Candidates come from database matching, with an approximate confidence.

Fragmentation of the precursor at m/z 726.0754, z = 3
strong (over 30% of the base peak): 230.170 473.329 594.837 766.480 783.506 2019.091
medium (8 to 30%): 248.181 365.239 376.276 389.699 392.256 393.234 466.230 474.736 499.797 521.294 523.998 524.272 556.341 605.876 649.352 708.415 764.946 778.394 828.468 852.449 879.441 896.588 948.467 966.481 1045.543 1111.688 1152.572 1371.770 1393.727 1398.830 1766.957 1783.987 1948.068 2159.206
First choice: [+229.1629]-YQQETSVSQLPGRPK[+229.1629]
ID confidence: 99%
Molecular formula: C90[13C]8H160N24[15N]2O29
Precursor error: -0.5 ppm
Explained intensity: 71%
From protein: Tetratricopeptide repeat, ankyrin repeat and coiled-coil containing 2 (TANC2, A0A8C0N7K3)
Protein's organism: Canis lupus
Measured neutral mass: 2175.204 Da
Stretches of unproven order: P11-R13
Peak identities: whole tag at 230.170, a1 at 365.239, y1 at 376.276, y5++ at 392.256, b1 at 393.234, y2 at 473.329, b2 at 521.294, y8++ at 556.341, y9++ at 605.876, b3 at 649.352, y5-NH3 at 766.480, b4 at 778.394, y5 at 783.506, y13++ at 828.468, b13++ at 852.449, b5 at 879.441, y6 at 896.588, b6-H2O at 948.467, b6 at 966.481, y8 at 1111.688, b8 at 1152.572, b10 at 1393.727, y11 at 1398.830, y14-NH3 at 1766.957, y14 at 1783.987

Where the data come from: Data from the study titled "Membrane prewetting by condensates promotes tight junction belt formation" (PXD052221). The sample was taken from Canis lupus familiaris. Sample details: strain: MDCK-II. Proteins were subjected to digestion with trypsin. Acquisition was done on Orbitrap Fusion Lumos.